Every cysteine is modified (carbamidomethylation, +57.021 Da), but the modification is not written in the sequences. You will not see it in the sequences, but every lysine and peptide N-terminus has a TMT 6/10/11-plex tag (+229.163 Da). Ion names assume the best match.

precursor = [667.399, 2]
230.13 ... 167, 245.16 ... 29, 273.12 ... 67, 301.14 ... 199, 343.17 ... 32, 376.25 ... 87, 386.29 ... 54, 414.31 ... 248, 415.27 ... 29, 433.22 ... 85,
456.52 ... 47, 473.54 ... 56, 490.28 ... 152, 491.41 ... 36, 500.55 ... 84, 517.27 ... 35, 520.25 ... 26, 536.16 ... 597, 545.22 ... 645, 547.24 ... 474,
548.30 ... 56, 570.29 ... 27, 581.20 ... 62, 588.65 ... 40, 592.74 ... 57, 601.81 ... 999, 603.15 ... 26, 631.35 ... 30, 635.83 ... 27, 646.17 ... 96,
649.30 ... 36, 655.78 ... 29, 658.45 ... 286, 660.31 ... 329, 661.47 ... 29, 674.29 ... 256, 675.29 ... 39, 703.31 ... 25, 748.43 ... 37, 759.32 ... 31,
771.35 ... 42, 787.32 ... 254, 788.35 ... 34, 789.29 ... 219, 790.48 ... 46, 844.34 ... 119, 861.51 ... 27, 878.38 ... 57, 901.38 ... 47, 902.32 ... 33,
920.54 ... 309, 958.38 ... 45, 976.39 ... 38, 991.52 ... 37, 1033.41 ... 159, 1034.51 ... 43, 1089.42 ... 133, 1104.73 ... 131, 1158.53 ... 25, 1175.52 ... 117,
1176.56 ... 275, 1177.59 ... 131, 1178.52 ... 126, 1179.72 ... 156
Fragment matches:
  376.25 y1+
  433.22 y2+
  490.28 y3+
  547.24 y4+
  660.31 y5+
  789.29 y6+
  920.54 y7+
  1033.41 y8+
  301.14 b1+
  414.31 b2+
  545.22 b3+
  674.29 b4+
  787.32 b5+
  844.34 b6+
  901.38 b7+
  958.38 b8+
  771.35 y6-H2O+
  273.12 a1+
  658.45 parent-H2O++
  491.41 y3+ isotope
  548.30 y4+ isotope
  661.47 y5+ isotope
  675.29 b4+ isotope
  788.35 b5+ isotope
  790.48 y6+ isotope
  1034.51 y8+ isotope
Hits:
1. ALMELGGGK: very high
Modified residues: only the fixed ones; Formula: C53[13C]8H106N12[15N]2O16S; Calculated mass: 1332.7841 Da; Bond coverage: 8 of 8; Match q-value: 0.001; Source protein: Protein FAM171A1 (FAM171A1, Q5VUB5); Neutral mass: 1332.783 Da; Order not fixed by the main ion series: none

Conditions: This one is from Homo sapiens. The sample: material: cells (streptavidin-enriched proximity-labeled proteins); genotype: doxycycline-inducible AT1R-APEX overexpression; extract: biotin-streptavidin enrichment; method: TMT multiplexed labeling, Orbitrap. Enzyme used for proteolysis: trypsin. The fragments were produced by CID. Fragment tolerance: 0.5 m/z.